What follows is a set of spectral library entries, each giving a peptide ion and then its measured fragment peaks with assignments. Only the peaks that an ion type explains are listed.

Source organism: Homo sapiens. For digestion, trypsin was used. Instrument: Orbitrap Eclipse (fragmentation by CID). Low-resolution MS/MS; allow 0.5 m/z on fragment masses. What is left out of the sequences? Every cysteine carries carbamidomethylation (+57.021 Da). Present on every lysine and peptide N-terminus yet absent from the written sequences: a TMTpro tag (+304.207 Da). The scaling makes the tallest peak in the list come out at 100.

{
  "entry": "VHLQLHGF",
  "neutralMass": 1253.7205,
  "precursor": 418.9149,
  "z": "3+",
  "msms": [[166.2, 18, "y1+"], [223.1, 28, "y2+"], [271.2, 53, "b2++"], [327.8, 20, "b3++"], [345.0, 75, "b6+++"], [357.7, 22, "y6++"], [360.2, 16, "y3+"], [363.9, 78, "b7+++"], [376.3, 12, "a1+"], [404.4, 84, "b1+"], [405.5, 15, "b1+ isotope"], [413.1, 22, "parent-H2O+++"], [448.3, 41, "b5++"], [473.3, 18, "y4+"], [516.9, 100, "b6++"], [541.4, 44, "b2+"], [542.4, 12, "b2+ isotope"], [545.4, 59, "b7++"], [584.3, 12, "y5-NH3+"], [601.3, 24, "y5+"], [714.4, 32, "y6+"], [895.6, 14, "b5+"]]
}
Posterior probability: 99%

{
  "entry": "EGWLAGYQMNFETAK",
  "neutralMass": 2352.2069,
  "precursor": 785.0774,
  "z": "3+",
  "msms": [[450.3, 5, "y5++"], [451.3, 54, "y1+"], [452.3, 8, "y1+ isotope"], [522.4, 20, "y2+"], [623.4, 19, "y3+"], [637.0, 4, "y8++"], [670.7, 11, "b9++"], [677.4, 5, "b3+"], [734.5, 8, "y4-H2O+"], [747.0, 5, "y10++"], [752.4, 17, "y4+"], [801.6, 50, "b11++"], [861.5, 8, "b5+"], [866.1, 20, "b12++"], [899.5, 9, "y5+"], [907.6, 15, "b13-H2O++"], [916.6, 21, "b13++"], [918.5, 6, "b6+"], [943.1, 100, "b14-H2O++"], [951.7, 14, "y14-H2O++ or b14++"], [1013.6, 5, "y6+"], [1081.5, 10, "b7+"], [1209.7, 6, "b8+"], [1340.7, 4, "b9+"]]
}
Posterior probability: 99%

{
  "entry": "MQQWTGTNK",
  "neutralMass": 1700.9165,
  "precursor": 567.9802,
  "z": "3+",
  "msms": [[353.2, 42, "y4-H2O++"], [362.2, 10, "y4++"], [403.7, 33, "y5-H2O++"], [412.9, 19, "y5++"], [439.8, 37, "b4++"], [451.3, 45, "y1+"], [452.3, 7, "y1+ isotope"], [490.3, 100, "b5++"], [509.7, 30, "b6-H2O++"], [547.4, 34, "y2-H2O+ or b2-NH3+"], [617.5, 29, "b8-H2O++"], [666.4, 10, "y3+"], [692.4, 37, "b3+"], [693.4, 8, "b3+ isotope"], [705.5, 37, "y4-H2O+"], [706.5, 14, "y4-H2O+ isotope"], [723.5, 30, "y4+"], [724.5, 7, "y4+ isotope"], [824.5, 9, "y5+"], [878.5, 36, "b4+"], [879.5, 11, "b4+ isotope"], [979.5, 31, "b5+"], [980.6, 12, "b5+ isotope"]]
}
Posterior probability: 99%

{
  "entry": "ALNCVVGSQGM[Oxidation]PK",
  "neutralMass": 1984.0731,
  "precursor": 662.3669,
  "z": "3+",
  "msms": [[376.4, 5, "b1+"], [451.4, 10, "y1+"], [481.4, 17, "b6++"], [484.5, 5, "y6++"], [509.9, 14, "b7++"], [512.8, 15, "y7++"], [548.4, 100, "y2+"], [549.4, 21, "y2+ isotope"], [553.6, 11, "b8++ or y8-H2O++"], [562.5, 6, "y8++"], [617.5, 6, "b9++"], [646.0, 56, "b10++"], [695.4, 4, "y3+"], [710.5, 23, "b11-H2O++"], [719.5, 78, "b11++"], [752.4, 20, "y4+"], [753.5, 8, "y4+ isotope"], [862.6, 11, "b5+"], [863.6, 6, "b5+ isotope"], [949.6, 5, "y6-H2O+"], [961.6, 25, "b6+"], [962.6, 12, "b6+ isotope"], [1018.7, 7, "b7+"], [1024.5, 5, "y7+"]]
}
Posterior probability: 99%